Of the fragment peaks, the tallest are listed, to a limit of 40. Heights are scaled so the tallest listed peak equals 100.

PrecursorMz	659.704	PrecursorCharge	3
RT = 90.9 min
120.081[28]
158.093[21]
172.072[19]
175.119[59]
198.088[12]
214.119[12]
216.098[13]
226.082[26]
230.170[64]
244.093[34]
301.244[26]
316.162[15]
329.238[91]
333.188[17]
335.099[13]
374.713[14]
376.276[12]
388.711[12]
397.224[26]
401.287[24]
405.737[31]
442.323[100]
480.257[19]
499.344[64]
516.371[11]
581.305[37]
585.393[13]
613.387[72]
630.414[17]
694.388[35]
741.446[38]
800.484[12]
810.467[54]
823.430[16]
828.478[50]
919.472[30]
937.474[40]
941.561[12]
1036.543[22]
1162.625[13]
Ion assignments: 175.119 [y1 +R] | 333.188 [y3 +SA] | 480.257 [y4 +F] | 581.305 [y5 +T] | 694.388 [y6 +L] | 823.430 [y7 +E] | 937.474 [y8 +N] | 1036.543 [y9 +V] | 329.238 [b1 +(+229.16)-V] | 442.323 [b2 +I] | 499.344 [b3 +G] | 613.387 [b4 +N] | 741.446 [b5 +Q] | 828.478 [b6 +S] | 941.561 [b7 +L] | 158.093 [y1-NH3] | 316.162 [y3-NH3] | 919.472 [y8-H2O] | 810.467 [b6-H2O] | 301.244 [a1] | 585.393 [a4] | 800.484 [a6] | 172.072 [internal GN] | 198.088 [internal QS-H2O] | 214.119 [internal VN] | 216.098 [internal QS] | 226.082 [internal NE-H2O] | 244.093 [internal NE] | 120.081 [immonium F] | 230.170 [intact tag]
Possible peptides:
1. (+229.16)-VIGNQSLVNELTFSAR (0.99)
Modifications: a TMT 6/10/11-plex tag on the N-terminus | Molecular formula: C84[13C]4H146N23[15N]O27 | Theoretical neutral mass: 1976.0894 Da | Explained intensity: 86% | Cleavages seen: 14 of 15 | Taxon: Mus musculus

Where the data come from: Organism: Mus musculus. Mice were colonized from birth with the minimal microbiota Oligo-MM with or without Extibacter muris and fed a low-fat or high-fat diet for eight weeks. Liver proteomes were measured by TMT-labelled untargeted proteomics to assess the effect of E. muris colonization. Sample conditions: material: liver. Enzyme: trypsin. The measurements were made on Q Exactive HF.